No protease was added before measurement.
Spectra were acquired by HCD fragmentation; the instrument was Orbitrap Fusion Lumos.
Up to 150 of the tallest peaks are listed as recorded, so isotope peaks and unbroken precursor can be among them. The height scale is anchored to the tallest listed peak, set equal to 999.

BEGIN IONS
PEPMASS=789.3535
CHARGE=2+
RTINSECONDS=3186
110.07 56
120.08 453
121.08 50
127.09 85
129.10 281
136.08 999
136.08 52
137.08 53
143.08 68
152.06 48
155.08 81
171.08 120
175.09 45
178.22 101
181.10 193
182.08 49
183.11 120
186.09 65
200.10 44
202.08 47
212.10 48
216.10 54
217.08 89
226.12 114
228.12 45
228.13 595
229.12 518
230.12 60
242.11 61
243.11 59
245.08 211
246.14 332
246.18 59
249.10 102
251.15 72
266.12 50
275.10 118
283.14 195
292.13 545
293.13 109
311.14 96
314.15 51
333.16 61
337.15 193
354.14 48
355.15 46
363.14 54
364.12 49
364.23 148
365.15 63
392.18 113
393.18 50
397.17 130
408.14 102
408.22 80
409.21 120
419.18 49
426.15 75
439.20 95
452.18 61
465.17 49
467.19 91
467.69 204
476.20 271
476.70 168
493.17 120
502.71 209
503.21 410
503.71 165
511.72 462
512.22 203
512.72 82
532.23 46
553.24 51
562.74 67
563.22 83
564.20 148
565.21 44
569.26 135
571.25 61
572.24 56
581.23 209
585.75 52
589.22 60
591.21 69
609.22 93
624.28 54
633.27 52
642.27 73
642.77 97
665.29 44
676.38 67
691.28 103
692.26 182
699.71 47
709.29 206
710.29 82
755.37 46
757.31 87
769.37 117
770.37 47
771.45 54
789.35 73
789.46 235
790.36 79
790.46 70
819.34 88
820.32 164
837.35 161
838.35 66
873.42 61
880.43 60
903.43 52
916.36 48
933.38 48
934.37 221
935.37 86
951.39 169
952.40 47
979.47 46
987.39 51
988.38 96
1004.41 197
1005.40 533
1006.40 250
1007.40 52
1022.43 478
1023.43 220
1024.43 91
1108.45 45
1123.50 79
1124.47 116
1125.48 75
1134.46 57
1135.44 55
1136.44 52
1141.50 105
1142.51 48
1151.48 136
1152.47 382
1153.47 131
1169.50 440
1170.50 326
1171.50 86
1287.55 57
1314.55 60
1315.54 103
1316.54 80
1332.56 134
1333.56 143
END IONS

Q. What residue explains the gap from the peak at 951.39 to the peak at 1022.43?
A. The two peaks differ by 71.04; this matches alanine (A), residue mass 71.04.

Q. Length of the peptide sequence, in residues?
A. Number of residues: 13.

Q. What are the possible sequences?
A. QHDEAQQNAFYQV
Conf.: 0.99
Next best: none in contention

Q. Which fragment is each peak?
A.
  110.07 imm. H
  120.08 imm. F
  121.08 imm. F 13C
  136.08 imm. Y
  137.08 imm. Y 13C
  186.09 int NA
  200.10 int AQ
  217.08 int DE-28
  228.13 y2-18
  229.12 y2-17
  230.12 y2-17 13C
  243.11 int QN
  245.08 int DE
  246.14 y2
  249.10 b2-17
  266.12 b2
  283.14 int FY-28
  292.13 int YQ
  293.13 int YQ 13C
  311.14 int FY
  314.15 int QNA
  333.16 int NAF
  363.14 b3-18
  364.12 b3-17
  392.18 y3-17
  393.18 y3-17 13C
  409.21 y3
  419.18 b7^2
  439.20 int FYQ
  467.19 b8-18^2
  467.69 b8-17^2
  476.20 b8^2
  476.70 b8^2 13C
  493.17 b4-17
  502.71 b9-18^2
  503.21 b9-17^2
  503.71 b9-17^2 13C
  511.72 b9^2
  512.22 b9^2 13C
  512.72 b9^2 13C2
  553.24 a5
  563.22 b5-18
  564.20 b5-17
  565.21 b5-17 13C
  581.23 b5
  691.28 b6-18
  692.26 b6-17
  709.29 b6
  710.29 b6 13C
  789.35 precursor^2
  819.34 b7-18
  820.32 b7-17
  837.35 b7
  838.35 b7 13C
  933.38 b8-18
  934.37 b8-17
  935.37 b8-17 13C
  951.39 b8
  952.40 b8 13C
  1004.41 b9-18
  1005.40 b9-17
  1006.40 b9-17 13C
  1007.40 b9-17 13C2
  1022.43 b9
  1023.43 b9 13C
  1024.43 b9 13C2
  1141.50 a10
  1142.51 a10 13C
  1151.48 b10-18
  1152.47 b10-17
  1153.47 b10-17 13C
  1169.50 b10
  1170.50 b10 13C
  1171.50 b10 13C2
  1314.55 b11-18
  1315.54 b11-17
  1316.54 b11-17 13C
  1332.56 b11
  1333.56 b11 13C

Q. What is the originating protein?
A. Immunoglobulin G-binding protein A (spa, P38507, Staphylococcus aureus), residues 38 to 50.

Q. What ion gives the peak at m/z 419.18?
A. The ion b7^2 gives the peak at m/z 419.18; it corresponds to the first 7 residues (QHDEAQQ), charge 2+.

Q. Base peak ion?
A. That's imm. Y at m/z 136.08, in other words the immonium ion of tyrosine.